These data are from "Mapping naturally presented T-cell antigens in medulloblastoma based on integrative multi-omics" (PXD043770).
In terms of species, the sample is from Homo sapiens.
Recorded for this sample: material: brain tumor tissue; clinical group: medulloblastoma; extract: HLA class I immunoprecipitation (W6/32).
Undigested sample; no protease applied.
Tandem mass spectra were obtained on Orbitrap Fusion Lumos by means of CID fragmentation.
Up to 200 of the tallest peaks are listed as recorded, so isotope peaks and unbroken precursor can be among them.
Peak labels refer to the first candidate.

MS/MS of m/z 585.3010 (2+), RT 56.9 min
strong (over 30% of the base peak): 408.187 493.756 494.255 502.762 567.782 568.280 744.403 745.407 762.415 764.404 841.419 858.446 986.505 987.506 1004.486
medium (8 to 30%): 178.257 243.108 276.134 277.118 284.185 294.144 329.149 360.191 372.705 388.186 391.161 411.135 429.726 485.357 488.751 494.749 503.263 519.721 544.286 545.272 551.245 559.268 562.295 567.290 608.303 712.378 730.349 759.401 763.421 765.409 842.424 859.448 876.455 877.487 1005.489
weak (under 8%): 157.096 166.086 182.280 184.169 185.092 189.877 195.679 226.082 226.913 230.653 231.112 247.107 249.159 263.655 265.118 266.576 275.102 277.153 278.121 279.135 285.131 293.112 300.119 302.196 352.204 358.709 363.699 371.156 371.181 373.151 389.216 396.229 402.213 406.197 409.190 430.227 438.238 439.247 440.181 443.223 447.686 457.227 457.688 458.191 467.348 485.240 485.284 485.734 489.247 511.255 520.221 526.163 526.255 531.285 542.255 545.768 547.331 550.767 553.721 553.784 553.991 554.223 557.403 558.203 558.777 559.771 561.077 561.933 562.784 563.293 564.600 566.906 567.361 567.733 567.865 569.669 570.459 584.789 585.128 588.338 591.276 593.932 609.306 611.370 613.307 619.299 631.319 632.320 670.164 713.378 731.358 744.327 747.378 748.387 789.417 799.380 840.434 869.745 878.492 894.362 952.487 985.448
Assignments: 166.09 y1 +F, 294.14 y2 +Q, 408.19 y3 +N, 608.30 y5 +SL, 764.40 y6 +R, 877.49 y7 +I, 439.25 y7^2, 293.11 b2 +EY, 406.20 b3 +I, 562.30 b4 +R, 762.42 b6 +SL, 876.46 b7 +N, 502.76 b8^2 +Q, 276.13 y2-H2O, 277.12 y2-NH3, 391.16 y3-NH3, 503.26 y4-H2O, 591.28 y5-NH3, 747.38 y6-NH3, 275.10 b2-H2O, 388.19 b3-H2O, 544.29 b4-H2O, 545.27 b4-NH3, 631.32 b5-H2O, 744.40 b6-H2O, 372.71 b6-H2O^2, 858.45 b7-H2O, 429.73 b7-H2O^2, 986.51 b8-H2O, 493.76 b8-H2O^2, 265.12 a2, 243.11 int NQ, 249.16 int YI-CO, 277.15 int YI, 443.22 int SLNQ, 278.12 y2-NH3 isotope, 409.19 y3 isotope, 430.23 b7-H2O^2 isotope, 494.26 b8-H2O^2 isotope, 609.31 y5 isotope, 632.32 b5-H2O isotope, 745.41 b6-H2O isotope, 748.39 y6-NH3 isotope, 763.42 b6 isotope, 765.41 y6 isotope, 859.45 b7-H2O isotope, 878.49 y7 isotope, 987.51 b8-H2O isotope
Likeliest peptide: EYIRSLNQF
Probability correct: 0.99
Monoisotopic mass: 1168.5877 Da; Matched intensity: 59%; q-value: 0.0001; Source protein: Regulator of MON1-CCZ1 complex (RMC1, Q96DM3); Taxon: Homo sapiens; Precursor neutral mass: 1168.587 Da